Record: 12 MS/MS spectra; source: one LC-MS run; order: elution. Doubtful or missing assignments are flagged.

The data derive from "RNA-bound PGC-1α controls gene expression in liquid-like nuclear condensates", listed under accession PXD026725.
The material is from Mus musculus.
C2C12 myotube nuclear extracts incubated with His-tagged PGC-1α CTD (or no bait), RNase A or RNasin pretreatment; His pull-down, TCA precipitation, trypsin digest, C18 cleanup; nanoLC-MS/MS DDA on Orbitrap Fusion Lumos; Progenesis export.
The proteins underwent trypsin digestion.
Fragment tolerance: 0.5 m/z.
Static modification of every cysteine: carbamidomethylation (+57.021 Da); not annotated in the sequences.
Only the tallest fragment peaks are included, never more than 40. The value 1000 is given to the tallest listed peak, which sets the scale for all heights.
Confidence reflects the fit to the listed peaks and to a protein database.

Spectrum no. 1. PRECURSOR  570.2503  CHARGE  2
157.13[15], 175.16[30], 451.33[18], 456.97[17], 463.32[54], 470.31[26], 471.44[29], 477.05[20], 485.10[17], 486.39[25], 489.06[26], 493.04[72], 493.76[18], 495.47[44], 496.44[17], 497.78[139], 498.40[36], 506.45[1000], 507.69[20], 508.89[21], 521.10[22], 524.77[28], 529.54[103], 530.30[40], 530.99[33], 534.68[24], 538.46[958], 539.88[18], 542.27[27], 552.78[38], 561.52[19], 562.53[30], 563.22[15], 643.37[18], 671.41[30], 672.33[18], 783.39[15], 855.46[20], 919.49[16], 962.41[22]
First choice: none found

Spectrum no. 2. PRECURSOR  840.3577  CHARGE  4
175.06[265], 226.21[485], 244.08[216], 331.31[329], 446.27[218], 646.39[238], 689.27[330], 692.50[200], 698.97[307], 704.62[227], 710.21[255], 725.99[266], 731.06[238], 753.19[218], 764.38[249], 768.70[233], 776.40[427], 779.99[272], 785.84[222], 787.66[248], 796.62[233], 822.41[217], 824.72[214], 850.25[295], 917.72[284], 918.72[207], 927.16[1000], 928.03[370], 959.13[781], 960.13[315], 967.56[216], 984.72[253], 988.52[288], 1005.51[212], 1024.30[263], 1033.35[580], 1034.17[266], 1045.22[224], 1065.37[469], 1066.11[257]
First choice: NECNQCKAPKPDGPGGGPGGSHM[Oxidation]GGNYGDDRR
Estimated probability: 90%
Modified residues: oxidation on M23
Molecular formula: C132H204N48O50S3
Ion assignments:
175.06: y1
331.31: y2
446.27: y3
796.62: y15++
824.72: y16++
959.13: y20++
1065.37: y22++
753.19: y23+++
244.08: b2
646.39: b5
1005.51: b8
822.41: b25+++
764.38: y6-NH3
226.21: b2-H2O
988.52: b8-NH3

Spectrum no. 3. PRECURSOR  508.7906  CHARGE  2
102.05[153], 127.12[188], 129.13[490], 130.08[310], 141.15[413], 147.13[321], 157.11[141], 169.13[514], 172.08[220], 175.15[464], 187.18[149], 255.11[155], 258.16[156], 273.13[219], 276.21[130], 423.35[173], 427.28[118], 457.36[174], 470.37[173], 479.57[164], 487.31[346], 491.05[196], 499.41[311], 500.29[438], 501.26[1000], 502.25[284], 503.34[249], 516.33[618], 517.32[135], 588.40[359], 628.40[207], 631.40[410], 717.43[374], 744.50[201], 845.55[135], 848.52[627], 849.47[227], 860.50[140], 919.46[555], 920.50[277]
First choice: GNTLKNIEK
Estimated probability: 99%
Modified residues: none
Molecular formula: C43H77N13O15
Protein match: Splicing factor 1 (Sf1, Q64213)
Organism: Mus musculus
Ion assignments:
147.13: y1
276.21: y2
503.34: y4
631.40: y5
744.50: y6
845.55: y7
423.35: y7++
172.08: b2
273.13: b3
628.40: b6
129.13: y1-H2O
258.16: y2-H2O
255.11: b3-H2O

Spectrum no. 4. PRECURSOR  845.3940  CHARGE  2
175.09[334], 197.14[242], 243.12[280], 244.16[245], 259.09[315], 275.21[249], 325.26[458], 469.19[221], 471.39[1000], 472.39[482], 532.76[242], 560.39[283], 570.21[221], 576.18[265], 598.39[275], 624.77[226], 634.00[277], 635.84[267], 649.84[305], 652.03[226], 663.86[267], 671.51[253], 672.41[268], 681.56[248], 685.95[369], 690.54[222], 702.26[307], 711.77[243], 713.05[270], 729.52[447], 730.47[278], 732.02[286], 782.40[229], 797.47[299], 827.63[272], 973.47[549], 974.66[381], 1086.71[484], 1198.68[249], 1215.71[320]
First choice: GGSSGEELEDEEPVKK
Estimated probability: 90%
Modified residues: none
Molecular formula: C69H112N18O31
Protein match: Hepatoma-derived growth factor-related protein 2 (Hdgfl2, Q3UMU9)
Organism: Mus musculus
Ion assignments:
275.21: y2
471.39: y4
729.52: y6
973.47: y8
1086.71: y9
1215.71: y10
1198.68: y10-NH3
974.66: y8 isotope

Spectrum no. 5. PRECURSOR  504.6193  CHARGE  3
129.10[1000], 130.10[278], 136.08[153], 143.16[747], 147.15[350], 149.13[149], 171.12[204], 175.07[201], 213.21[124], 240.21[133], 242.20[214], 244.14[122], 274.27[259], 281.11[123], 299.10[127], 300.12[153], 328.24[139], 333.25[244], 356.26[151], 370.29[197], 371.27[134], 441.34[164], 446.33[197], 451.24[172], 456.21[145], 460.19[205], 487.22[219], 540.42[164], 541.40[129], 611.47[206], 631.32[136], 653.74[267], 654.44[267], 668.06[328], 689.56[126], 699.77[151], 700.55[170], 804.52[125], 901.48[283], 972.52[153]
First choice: AVLKQAPDNEISVK
Estimated probability: 99%
Modified residues: none
Molecular formula: C66H114N18O22
Protein match: Cell growth-regulating nucleolar protein (Lyar, Q08288)
Organism: Mus musculus
Ion assignments:
147.15: y1
333.25: y3
446.33: y4
689.56: y6
804.52: y7
901.48: y8
451.24: y8++
972.52: y9
487.22: y9++
171.12: b2
540.42: b5
611.47: b6
129.10: y1-H2O
143.16: a2

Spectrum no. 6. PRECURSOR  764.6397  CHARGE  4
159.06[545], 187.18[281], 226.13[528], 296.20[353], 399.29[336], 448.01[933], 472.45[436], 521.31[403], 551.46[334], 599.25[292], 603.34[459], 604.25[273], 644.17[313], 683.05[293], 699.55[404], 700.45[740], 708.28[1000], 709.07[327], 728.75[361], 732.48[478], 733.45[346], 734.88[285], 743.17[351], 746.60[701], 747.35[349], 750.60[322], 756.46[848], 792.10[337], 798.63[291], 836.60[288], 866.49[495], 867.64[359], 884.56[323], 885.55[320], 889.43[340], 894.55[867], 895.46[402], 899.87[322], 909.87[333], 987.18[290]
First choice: TAWTENARPSETEPAPPTPKPPPPPPHR
Estimated probability: 90%
Modified residues: none
Molecular formula: C137H207N39O41
Protein match: Protein PRRC2A (Prrc2a, Q7TSC1)
Organism: Mus musculus
Ion assignments:
603.34: y5
700.45: y6
894.55: y8
448.01: y8++
792.10: y15++
866.49: y24+++
599.25: y17-H2O+++
734.88: y14-H2O++ or y14-NH3++
159.06: immonium W
895.46: y8 isotope

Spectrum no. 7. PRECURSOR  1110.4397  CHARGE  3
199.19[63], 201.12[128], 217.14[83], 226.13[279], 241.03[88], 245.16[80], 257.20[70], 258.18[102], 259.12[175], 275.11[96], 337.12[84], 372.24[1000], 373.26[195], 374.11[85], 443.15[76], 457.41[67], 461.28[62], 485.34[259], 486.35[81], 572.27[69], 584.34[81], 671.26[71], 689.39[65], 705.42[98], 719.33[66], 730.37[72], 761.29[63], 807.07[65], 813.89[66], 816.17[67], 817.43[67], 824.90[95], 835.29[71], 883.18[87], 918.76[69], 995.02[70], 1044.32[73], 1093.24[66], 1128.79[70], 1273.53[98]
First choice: EVEEDSEDEEM[Oxidation]SEDEDDSSGEEEVVIPQK
Estimated probability: 60%
Ion assignments:
275.11: y2
372.24: y3
485.34: y4
584.34: y5
689.39: b6
835.29: b14++
257.20: y2-H2O
258.18: y2-NH3
671.26: b6-H2O
1044.32: b9-H2O
201.12: a2
373.26: y3 isotope
486.35: y4 isotope

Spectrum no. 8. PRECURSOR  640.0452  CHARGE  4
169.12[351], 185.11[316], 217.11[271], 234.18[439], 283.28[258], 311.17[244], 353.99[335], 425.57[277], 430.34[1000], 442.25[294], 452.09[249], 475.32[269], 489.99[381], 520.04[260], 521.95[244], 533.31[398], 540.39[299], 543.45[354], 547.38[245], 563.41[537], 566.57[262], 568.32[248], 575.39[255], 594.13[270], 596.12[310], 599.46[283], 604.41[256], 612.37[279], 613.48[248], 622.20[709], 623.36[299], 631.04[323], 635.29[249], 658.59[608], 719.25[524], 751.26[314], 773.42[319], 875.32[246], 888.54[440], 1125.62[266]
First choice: SKKGGEFDEFVNDDTDDDLPVSK
Estimated probability: 90%
Modified residues: none
Molecular formula: C109H165N27O44
Protein match: RNA polymerase-associated protein CTR9 homolog (Ctr9, Q62018)
Organism: Mus musculus
Ion assignments:
234.18: y2
430.34: y4
543.45: y5
658.59: y6
773.42: y7
888.54: y8
425.57: b8++
489.99: b9++
1125.62: b10
563.41: b10++
217.11: y2-NH3

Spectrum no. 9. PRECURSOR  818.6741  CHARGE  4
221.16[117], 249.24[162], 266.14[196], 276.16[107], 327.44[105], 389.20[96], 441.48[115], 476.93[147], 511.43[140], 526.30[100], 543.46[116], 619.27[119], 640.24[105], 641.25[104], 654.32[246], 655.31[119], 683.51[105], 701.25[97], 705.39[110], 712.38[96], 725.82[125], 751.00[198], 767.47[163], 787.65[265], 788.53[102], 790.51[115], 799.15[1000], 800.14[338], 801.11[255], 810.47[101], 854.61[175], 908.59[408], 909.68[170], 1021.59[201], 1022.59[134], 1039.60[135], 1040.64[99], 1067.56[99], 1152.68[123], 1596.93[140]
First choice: HQPYQLNASLFTFQPPDSKDGLPQKSTVK
Estimated probability: 90%
Modified residues: none
Molecular formula: C148H227N39O45
Protein match: Synaptopodin-2 (Synpo2, Q91YE8)
Organism: Mus musculus
Ion assignments:
787.65: y7
1596.93: y15
799.15: y15++
266.14: b2
526.30: b4
654.32: b5
767.47: b6
441.48: b7++
476.93: b8++
1039.60: b9
1152.68: b10
249.24: b2-NH3
1021.59: b9-H2O
655.31: b5 isotope
788.53: y7 isotope
1022.59: b9-H2O isotope
1040.64: b9 isotope

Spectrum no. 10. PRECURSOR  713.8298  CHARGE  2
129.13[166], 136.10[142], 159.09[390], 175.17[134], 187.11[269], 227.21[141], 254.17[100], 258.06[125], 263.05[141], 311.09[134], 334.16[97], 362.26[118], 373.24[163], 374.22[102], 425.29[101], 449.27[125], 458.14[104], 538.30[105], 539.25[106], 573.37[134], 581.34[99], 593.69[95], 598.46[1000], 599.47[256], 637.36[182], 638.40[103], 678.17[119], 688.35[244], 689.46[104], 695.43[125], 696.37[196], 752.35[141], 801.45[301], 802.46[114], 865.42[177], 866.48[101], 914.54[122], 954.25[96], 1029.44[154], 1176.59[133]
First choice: SVFDILDGEEM[Oxidation]R
Estimated probability: 99%
Modified residues: oxidation on M11
Molecular formula: C60H95N15O23S
Ion assignments:
175.17: y1
637.36: y5
752.35: y6
865.42: y7
187.11: b2
334.16: b3
449.27: b4
538.30: y9-H2O++
159.09: a2
866.48: y7 isotope

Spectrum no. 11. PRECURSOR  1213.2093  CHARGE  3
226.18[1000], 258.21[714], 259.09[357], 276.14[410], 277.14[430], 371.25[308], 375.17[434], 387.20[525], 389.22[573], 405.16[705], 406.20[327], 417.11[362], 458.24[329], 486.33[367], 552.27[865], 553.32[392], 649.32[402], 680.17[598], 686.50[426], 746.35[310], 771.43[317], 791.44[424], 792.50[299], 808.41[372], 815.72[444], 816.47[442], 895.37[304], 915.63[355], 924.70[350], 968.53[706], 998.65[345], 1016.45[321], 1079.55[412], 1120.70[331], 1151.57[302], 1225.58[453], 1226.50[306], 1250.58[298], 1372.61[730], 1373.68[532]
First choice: SLKELDQTTPQYMENMEQVFEQCQQFEEK
Estimated probability: 90%
Modified residues: only the fixed ones
Molecular formula: C155H237N39O56S3
Protein match: Protein kinase C and casein kinase substrate in neurons protein 2 (Pacsin2, Q9WVE8)
Organism: Mus musculus
Ion assignments:
276.14: y2
405.16: y3
552.27: y4
808.41: y6
968.53: y7
1225.58: y9
1372.61: y10
458.24: b4
686.50: b6
915.63: b8
1016.45: b9
553.32: y4 isotope
1226.50: y9 isotope
1373.68: y10 isotope

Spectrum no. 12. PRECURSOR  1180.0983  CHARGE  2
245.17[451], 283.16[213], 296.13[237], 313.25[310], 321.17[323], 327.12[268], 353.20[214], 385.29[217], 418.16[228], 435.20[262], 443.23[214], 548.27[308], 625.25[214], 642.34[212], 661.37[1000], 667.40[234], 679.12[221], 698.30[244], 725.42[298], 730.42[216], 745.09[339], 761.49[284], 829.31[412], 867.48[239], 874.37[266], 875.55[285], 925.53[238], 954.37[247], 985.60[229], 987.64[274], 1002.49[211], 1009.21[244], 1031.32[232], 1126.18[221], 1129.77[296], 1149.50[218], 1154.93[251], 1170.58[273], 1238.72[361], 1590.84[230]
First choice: QALM[Oxidation]DNANNLEAALNVLLNSSK
Estimated probability: 90%
Modified residues: oxidation on M4
Molecular formula: C98H167N29O36S
Protein match: Tudor domain-containing protein 3 (Tdrd3, Q91W18)
Organism: Mus musculus
Ion assignments:
321.17: y3
435.20: y4
548.27: y5
661.37: y6
987.64: y9
1129.77: y11
313.25: b3
874.37: b8
418.16: y4-NH3
296.13: b3-NH3
443.23: b4-NH3